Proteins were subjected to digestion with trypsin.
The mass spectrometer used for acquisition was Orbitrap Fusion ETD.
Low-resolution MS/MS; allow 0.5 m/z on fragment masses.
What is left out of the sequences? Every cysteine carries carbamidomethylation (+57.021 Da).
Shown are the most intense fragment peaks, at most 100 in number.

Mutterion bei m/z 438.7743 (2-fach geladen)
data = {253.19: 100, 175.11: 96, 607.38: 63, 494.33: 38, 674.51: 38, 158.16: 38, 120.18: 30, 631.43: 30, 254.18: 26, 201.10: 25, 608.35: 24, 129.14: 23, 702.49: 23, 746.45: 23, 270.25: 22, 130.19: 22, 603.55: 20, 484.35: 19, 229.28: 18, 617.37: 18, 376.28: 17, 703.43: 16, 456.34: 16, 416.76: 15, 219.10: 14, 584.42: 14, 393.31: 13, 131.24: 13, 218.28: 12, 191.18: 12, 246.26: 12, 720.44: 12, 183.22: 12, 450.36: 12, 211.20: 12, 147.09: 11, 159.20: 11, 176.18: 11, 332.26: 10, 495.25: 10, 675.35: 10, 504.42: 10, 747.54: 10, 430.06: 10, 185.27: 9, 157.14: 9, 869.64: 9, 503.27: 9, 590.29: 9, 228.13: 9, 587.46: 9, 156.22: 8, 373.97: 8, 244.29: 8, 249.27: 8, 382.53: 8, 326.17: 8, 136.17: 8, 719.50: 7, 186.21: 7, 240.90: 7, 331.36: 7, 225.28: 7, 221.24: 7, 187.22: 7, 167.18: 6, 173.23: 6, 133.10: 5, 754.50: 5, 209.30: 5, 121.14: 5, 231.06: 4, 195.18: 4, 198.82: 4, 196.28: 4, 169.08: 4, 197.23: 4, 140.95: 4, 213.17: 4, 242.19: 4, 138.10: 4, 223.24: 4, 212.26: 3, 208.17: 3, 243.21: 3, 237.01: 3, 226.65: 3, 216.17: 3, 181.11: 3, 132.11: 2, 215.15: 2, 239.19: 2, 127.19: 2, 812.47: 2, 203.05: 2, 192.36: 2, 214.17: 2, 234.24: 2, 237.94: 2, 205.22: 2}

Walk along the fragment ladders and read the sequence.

The precursor, m/z 438.7743 with charge state 2+, has neutral mass 875.534 Da.

y series from the C-terminal end, starting value H2O + H+ (19.018):
y1 175.11: +156.09 = R
y2 246.26: +71.15 = A
y3 393.31: +147.05 = F
y4 494.33: +101.02 = T
y5 607.38: +113.05 = L/I
Taking the last y ion from MH+ leaves 269.16 = a gap, perhaps L/I + R

b ladder as read from the N-terminus, with a proton (1.007) as the base:
b2 270.25: +269.24 = a gap, perhaps L/I + R
b4 484.35: +214.10 = a gap, perhaps D + V, or L/I + T
b5 631.43: +147.08 = F
b6 702.49: +71.06 = A
Mass difference, last b ion to MH+ minus H2O: 156.04 = R

Reading, N- to C-terminus: <269.24>LTFAR (unresolved stretches are given as masses). Each L may be isoleucine.

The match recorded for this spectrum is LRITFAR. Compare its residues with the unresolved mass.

269.24 Da is LR, whose residues add up to 269.185.
Its calculated mass is 875.534 Da, and the precursor gives 875.534.

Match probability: 99%
Fragment ions:
120.18 F immonium
157.14 y1-H2O
158.16 y1-NH3
175.11 y1
228.13 y2-H2O
242.19 a2
246.26 y2
253.19 b2-NH3
270.25 b2
393.31 y3
430.06 p-H2O^2
484.35 b4
494.33 y4
495.25 y4+i
607.38 y5
608.35 y5+i
631.43 b5
674.51 a6
702.49 b6
746.45 y6-NH3
747.54 y6-NH3+i